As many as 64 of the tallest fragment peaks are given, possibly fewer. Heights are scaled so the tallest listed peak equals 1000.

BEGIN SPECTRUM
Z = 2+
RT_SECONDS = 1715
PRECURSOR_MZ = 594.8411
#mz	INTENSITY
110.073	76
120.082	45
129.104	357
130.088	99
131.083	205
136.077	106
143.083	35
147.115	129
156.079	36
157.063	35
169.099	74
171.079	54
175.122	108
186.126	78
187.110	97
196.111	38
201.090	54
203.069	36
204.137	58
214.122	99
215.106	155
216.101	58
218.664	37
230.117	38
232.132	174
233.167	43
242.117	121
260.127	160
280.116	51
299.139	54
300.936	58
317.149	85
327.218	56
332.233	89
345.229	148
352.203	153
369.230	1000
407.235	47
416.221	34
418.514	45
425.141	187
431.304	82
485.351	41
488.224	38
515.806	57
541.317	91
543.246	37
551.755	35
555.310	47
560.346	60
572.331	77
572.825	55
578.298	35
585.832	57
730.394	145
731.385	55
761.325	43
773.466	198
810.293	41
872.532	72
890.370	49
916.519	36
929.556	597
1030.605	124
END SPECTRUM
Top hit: [+57.0215]-TTGVNVEVGKK - 80%
Precursor neutral mass: 1187.668 Da
Peak assignments: 129.104 y1-H2O; 130.088 y1-NH3; 131.083 a1; 147.115 y1; 232.132 a2; 242.117 b2-H2O; 260.127 b2; 299.139 b3-H2O; 317.149 b3; 332.233 y3; 416.221 b4; 431.304 y4; 515.806 y10 2+; 560.346 y5; 585.832 p-H2O 2+; 773.466 y7; 872.532 y8; 929.556 y9; 1030.605 y10

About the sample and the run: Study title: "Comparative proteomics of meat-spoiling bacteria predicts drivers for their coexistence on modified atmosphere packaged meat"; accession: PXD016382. Digestion enzyme: trypsin. Fragmentation: HCD; instrument: Q Exactive HF-X.